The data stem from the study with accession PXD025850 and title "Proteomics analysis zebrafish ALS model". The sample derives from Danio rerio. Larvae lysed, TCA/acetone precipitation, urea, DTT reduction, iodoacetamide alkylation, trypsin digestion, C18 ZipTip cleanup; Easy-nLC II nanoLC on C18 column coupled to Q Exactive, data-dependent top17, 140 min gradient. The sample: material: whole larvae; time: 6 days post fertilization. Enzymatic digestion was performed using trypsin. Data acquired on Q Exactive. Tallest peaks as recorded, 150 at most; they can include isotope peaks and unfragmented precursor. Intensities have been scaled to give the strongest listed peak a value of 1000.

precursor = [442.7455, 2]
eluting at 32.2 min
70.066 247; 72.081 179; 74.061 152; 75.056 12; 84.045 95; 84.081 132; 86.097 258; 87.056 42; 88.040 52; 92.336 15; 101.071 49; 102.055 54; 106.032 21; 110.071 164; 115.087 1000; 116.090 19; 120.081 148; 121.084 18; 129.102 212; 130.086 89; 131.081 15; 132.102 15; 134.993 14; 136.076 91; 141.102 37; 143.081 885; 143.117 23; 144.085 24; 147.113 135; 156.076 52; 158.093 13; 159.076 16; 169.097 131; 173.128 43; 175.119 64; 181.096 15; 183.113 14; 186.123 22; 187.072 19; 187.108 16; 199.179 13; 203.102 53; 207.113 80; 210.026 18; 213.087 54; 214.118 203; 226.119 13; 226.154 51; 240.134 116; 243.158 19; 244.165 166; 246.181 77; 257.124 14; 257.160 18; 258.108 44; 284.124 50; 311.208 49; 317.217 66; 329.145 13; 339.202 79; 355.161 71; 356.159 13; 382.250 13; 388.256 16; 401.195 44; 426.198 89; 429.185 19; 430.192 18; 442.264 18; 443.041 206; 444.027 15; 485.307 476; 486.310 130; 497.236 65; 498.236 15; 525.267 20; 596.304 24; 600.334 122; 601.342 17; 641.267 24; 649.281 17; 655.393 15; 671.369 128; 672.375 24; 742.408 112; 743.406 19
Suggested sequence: AAAADPAAVK (0.99)
Chemical formula: C38H65N11O13
Error: +0.1 ppm
Intensity explained: 68%
Cleavages seen: 8 of 9
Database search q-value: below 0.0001
Organism: Danio rerio
Annotation: 70.066 = imm(P) | 72.081 = imm(V) | 84.081 = imm(K-NH3) | 88.040 = imm(D) | 115.087 = a2 | 116.090 = a2+i | 129.102 = y1-H2O | 130.086 = y1-NH3 | 141.102 = int(PA-CO) | 143.081 = b2 | 144.085 = b2+i | 147.113 = y1 | 159.076 = int(AD-CO) | 169.097 = int(PA) | 186.123 = a3 | 187.072 = int(AD) | 213.087 = int(DP) | 214.118 = b3 | 240.134 = int(PAA) | 243.158 = y5^2 | 246.181 = y2 | 258.108 = int(AAD) | 284.124 = int(ADP) | 317.217 = y3 | 329.145 = int(AAAD) | 339.202 = int(PAAV) | 355.161 = int(AADP) | 388.256 = y4 | 485.307 = y5 | 486.310 = y5+i | 497.236 = b6 | 498.236 = b6+i | 600.334 = y6 | 601.342 = y6+i | 671.369 = y7 | 672.375 = y7+i | 742.408 = y8 | 743.406 = y8+i